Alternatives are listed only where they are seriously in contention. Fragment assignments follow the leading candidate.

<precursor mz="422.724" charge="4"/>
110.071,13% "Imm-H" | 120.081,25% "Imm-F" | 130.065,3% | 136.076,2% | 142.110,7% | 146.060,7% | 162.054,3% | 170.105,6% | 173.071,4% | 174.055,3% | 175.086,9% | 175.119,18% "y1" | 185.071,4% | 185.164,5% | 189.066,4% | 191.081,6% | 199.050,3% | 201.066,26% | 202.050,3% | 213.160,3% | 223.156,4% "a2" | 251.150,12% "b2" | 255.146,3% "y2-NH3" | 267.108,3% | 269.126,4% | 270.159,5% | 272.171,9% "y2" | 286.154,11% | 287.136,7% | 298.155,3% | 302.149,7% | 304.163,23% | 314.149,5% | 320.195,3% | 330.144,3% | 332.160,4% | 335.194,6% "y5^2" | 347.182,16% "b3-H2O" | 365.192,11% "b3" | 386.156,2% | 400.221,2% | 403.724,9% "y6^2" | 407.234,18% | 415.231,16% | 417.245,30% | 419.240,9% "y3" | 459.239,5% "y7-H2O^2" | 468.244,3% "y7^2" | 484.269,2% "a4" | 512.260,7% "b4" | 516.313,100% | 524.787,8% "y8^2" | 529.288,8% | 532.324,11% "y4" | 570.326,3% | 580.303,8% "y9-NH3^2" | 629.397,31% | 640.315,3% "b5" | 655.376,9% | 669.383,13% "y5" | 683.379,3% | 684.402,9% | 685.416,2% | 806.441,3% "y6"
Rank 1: HLNFQIEHHLFPR
Probability: 99%
Modifications: none; Calculated monoisotopic mass: 1686.8743 Da; Share of listed intensity explained: 33%; Backbone bonds with an ion: 11 of 12; From protein: Fatty acid desaturase 3 (FADS3, Q9Y5Q0); Species: Homo sapiens

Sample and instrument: The material is from Homo sapiens. Fragmented by HCD.